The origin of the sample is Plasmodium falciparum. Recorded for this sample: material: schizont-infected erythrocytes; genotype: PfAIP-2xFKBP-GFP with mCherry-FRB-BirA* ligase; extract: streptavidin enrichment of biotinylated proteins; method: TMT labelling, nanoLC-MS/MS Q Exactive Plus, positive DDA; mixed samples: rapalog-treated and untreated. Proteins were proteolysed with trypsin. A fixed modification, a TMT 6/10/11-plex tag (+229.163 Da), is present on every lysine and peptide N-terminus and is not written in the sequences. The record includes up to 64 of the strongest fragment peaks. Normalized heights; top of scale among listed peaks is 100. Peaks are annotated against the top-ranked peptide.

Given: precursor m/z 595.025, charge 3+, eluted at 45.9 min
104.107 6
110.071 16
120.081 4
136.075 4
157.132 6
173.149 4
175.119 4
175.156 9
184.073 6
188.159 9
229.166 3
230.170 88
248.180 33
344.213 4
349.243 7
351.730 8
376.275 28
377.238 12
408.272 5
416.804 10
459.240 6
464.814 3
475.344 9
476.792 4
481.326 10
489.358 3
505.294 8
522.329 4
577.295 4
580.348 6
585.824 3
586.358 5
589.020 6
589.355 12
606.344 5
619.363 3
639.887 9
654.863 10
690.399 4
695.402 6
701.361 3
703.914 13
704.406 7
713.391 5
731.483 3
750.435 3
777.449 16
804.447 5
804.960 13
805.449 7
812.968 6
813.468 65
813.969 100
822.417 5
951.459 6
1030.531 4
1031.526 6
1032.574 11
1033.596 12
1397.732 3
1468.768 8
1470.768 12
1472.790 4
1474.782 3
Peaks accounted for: [(376.275, "y1 +K"), (475.344, "y2 +V"), (416.804, "y3^2+ +K"), (481.326, "y4^2+ +E"), (639.887, "y7^2+ +TSE"), (703.914, "y8^2+ +Q"), (377.238, "b1 +F"), (505.294, "b2 +Q"), (606.344, "b3 +T"), (822.417, "b5 +SE"), (951.459, "b6 +E"), (654.863, "b7^2+ +K"), (349.243, "a1"), (589.020, "precursor-H2O^3+"), (120.081, "Imm-F"), (230.170, "cleaved tag"), (589.355, "precursor-H2O^3+ isotope")]
Sequences that fit:
1. FQTSEEKVK (confident)
Modified residues: only the fixed ones
Formula: C72[13C]12H138N15[15N]3O23
Calculated monoisotopic mass: 1782.0496 Da
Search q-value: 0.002
Species: Plasmodium falciparum
Neutral mass: 1782.053 Da
Residues whose order the peaks leave open: S4-E5